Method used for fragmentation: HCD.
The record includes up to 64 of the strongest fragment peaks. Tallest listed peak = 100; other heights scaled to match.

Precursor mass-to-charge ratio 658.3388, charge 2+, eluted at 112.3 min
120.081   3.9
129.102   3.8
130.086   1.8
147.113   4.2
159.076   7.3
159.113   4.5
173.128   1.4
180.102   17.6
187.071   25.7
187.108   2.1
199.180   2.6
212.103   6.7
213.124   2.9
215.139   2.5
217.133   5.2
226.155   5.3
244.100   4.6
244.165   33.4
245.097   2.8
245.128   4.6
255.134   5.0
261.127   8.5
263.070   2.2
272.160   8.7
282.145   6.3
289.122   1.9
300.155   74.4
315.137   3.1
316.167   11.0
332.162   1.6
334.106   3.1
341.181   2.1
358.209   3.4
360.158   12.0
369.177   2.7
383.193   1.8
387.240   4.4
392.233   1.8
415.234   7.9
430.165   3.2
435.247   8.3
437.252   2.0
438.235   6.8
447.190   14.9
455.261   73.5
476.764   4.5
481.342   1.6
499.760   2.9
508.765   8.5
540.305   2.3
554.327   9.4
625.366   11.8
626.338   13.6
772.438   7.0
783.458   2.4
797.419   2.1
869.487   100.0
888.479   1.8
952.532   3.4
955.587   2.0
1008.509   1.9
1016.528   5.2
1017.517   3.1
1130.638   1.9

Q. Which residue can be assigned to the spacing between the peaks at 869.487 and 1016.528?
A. For a gap of 147.041, the match is methionine (M) with oxidation, with residue mass 147.035.

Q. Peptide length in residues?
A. Its length is 12 residues.

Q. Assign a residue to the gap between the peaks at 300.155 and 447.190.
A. The residue matching the gap of 147.035 is methionine (M) with oxidation, residue mass 147.035.

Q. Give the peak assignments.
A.
* 147.11 = y1
* 244.17 = y2
* 358.21 = y3
* 455.26 = y4
* 554.33 = y5
* 625.37 = y6
* 772.44 = y7
* 869.49 = y8
* 435.25 = y8++
* 1016.53 = y9
* 508.77 = y9++
* 187.07 = b2
* 300.16 = b3
* 447.19 = b4
* 129.10 = y1-H2O
* 130.09 = y1-NH3
* 226.16 = y2-H2O
* 341.18 = y3-NH3
* 437.25 = y4-H2O
* 438.24 = y4-NH3
* 476.76 = y9-CH4SO++
* 282.15 = b3-H2O
* 383.19 = b4-CH4SO
* 797.42 = b8-CH4SO
* 1008.51 = b10-CH4SO
* 159.08 = a2
* 272.16 = a3
* 626.34 = precursor-CH4SO++
* 212.10 = internal-PN
* 217.13 = internal-PF-CO
* 245.10 = internal-M(ox)P
* 245.13 = internal-PF
* 261.13 = internal-LM(ox)
* 316.17 = internal-PFA
* 332.16 = internal-ALM(ox)
* 415.23 = internal-PFAV
* 120.08 = Imm-F

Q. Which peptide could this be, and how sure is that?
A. {"DALM(ox)PFAVPNPK": "confident"}

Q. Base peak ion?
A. mz=869.487; ion=y8; description=the last 8 residues (PFAVPNPK), charge 1+

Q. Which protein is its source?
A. Fumarylacetoacetase (FAH, P16930), residues 267 to 278.